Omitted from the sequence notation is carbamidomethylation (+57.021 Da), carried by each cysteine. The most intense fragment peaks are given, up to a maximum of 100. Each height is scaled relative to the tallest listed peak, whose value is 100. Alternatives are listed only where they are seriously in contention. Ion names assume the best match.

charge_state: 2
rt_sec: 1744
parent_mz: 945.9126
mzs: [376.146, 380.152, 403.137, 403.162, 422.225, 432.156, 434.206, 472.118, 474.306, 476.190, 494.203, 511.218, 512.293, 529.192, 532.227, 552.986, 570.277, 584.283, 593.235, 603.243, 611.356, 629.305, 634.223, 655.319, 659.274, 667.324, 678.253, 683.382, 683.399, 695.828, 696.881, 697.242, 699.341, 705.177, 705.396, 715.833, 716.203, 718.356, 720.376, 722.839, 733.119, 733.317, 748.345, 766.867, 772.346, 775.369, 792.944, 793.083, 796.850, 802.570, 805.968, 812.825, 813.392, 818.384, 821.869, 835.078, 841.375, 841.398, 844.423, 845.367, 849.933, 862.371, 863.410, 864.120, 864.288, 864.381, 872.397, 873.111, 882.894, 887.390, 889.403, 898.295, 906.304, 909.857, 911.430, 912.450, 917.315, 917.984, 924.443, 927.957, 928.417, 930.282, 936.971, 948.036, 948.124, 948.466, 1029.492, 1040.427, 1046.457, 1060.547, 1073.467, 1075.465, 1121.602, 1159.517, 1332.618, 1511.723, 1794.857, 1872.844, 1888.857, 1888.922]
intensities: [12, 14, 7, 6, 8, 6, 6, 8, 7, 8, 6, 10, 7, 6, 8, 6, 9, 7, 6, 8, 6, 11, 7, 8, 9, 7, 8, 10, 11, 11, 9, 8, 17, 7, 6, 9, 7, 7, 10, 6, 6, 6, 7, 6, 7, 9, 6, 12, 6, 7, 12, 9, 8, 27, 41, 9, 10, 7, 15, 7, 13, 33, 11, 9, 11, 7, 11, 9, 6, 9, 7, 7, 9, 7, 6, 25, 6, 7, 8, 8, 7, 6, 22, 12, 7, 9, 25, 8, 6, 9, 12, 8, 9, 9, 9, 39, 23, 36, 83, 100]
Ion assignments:
380.152: y3
494.203: y4
818.384: y7
1029.492: y9
733.317: b6
862.371: b7
1073.467: b9
699.341: b12 2+
821.869: b14 2+
476.190: y4-H2O
Best match: IDECKSEPNPNLNMET
Estimated confidence: 0.90
Other contenders: none in contention
Chemical formula: C76H123N21O31S2; Backbone bonds with an ion: 6 of 15; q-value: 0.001; Measured neutral mass: 1889.811 Da

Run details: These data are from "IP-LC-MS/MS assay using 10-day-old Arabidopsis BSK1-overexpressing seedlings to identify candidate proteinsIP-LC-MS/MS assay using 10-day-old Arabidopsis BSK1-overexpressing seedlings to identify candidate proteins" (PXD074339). The origin of the sample is Arabidopsis thaliana. The sample: material: seedlings; time: 10 days; extract: anti-GFP immunoprecipitation. Digestion: trypsin. MS instrument: timsTOF Pro | fragmentation: CID.